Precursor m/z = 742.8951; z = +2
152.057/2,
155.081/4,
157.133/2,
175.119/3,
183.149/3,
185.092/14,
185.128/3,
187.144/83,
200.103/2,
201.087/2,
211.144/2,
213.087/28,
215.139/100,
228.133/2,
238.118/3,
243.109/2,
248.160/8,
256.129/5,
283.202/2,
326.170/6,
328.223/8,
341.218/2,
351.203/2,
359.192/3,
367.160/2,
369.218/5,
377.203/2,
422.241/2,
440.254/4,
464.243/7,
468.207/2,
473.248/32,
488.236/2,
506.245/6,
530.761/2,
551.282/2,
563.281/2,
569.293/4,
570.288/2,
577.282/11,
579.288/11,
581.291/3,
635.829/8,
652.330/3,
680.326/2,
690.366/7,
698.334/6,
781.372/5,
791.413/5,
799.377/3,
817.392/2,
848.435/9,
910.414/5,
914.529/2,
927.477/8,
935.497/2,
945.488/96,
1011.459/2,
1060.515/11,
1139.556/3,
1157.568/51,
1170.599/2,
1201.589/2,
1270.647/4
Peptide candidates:
  TLLPDPGTLAEETK (0.99)
Mods: none | Chemical formula: C65H109N15O24 | Calculated mass: 1483.7770 Da | Precursor error: -0.9 ppm | Backbone bonds with an ion: 11 of 13 | From protein: Saccharopine dehydrogenase (SPO0601, Q5LVU4) | Protein positions: 290-303 | Taxon: Ruegeria pomeroyi | Observed mass: 1483.776 Da | Residues whose order the peaks leave open: T1-L2, T13-K14
Annotated peaks: 215.139 [b2], 945.488 [y9], 187.144 [a2], 1157.568 [y11], 473.248 [y9(2+)], 213.087 [int PD], 185.092 [int PD-CO], 577.282 [y5], 579.288 [y11(2+)], 1060.515 [y10], 848.435 [y8], 635.829 [y12(2+)], 328.223 [b3], 927.477 [y9-H2O], 248.160 [y2], 690.366 [y6], 464.243 [y9-H2O(2+)], 506.245 [y4], 326.170 [int LPD], 791.413 [y7], 256.129 [int PGT], 569.293 [int PGTLAE], 1270.647 [y12], 155.081 [int PG], 238.118 [int PGT-H2O], 1139.556 [y11-H2O], 581.291 [int PDPGTL], 185.128 [int LA], 183.149 [int LP-CO], 359.192 [y3-H2O], 377.203 [y3], 211.144 [int LP], 530.761 [y10(2+)], 367.160 [int PDPG], 488.236 [y4-H2O], 468.207 [int PDPGT], 157.133 [int LA-CO], 201.087 [int AE]

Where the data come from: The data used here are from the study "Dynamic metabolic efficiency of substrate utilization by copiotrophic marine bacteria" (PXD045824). Organisms in this study: Alteromonas macleodii and Ruegeria pomeroyi DSS-3. The sample: strain: DSS-3; material: cells; medium: glucose + acetate. Protein cleavage by trypsin. What were the spectra measured on? Orbitrap Fusion.